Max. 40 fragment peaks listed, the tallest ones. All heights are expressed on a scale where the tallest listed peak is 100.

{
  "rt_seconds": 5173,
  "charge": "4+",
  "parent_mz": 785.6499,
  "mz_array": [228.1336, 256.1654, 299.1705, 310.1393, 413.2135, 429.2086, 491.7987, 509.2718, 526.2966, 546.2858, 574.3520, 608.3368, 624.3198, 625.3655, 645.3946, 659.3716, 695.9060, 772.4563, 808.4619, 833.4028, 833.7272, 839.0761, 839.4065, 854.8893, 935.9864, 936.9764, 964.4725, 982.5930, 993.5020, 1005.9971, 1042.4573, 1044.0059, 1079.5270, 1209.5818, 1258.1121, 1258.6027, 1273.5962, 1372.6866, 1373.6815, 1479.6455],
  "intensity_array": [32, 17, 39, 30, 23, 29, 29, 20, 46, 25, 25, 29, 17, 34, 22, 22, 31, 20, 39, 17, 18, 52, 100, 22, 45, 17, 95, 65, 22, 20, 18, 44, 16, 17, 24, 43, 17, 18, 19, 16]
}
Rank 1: NIANLVPPYAPDGEQHGTSAAVEYAVNTLK
Assignment confidence: 0.90
Modifications: none
Formula: C139H215N37O46
Precursor mass error: +2.6 ppm
Protein: Carbonic anhydrase (Pden_2705, A1B5J5)
Protein's organism: Paracoccus denitrificans
Fragment matches: 228.1336 (b2) | 299.1705 (b3) | 413.2135 (b4) | 509.2718 (b5-NH3) | 526.2966 (b5) | 574.3520 (y5) | 608.3368 (b6-NH3) | 625.3655 (b6) | 645.3946 (y6) | 808.4619 (y7) | 839.0761 (y24+++) | 839.4065 (y24+++ iso1) | 1044.0059 (y20++) | 1079.5270 (y21++) | 1209.5818 (y23++) | 1258.1121 (y24++)

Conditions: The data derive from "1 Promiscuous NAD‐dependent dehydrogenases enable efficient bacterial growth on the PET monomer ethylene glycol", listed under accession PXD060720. The biological material was derived from Paracoccus denitrificans SD1. The study asks which enzymes let Paracoccus denitrificans grow on the PET monomer ethylene glycol. Label-free whole-cell proteomics compared cells grown on ethylene glycol with cells grown on glyoxylate, and also profiled laboratory-evolved strains grown on ethylene glycol. Experimental condition: material: cells. The proteins underwent trypsin digestion. Instrument: Orbitrap Exploris 480; fragmentation: HCD.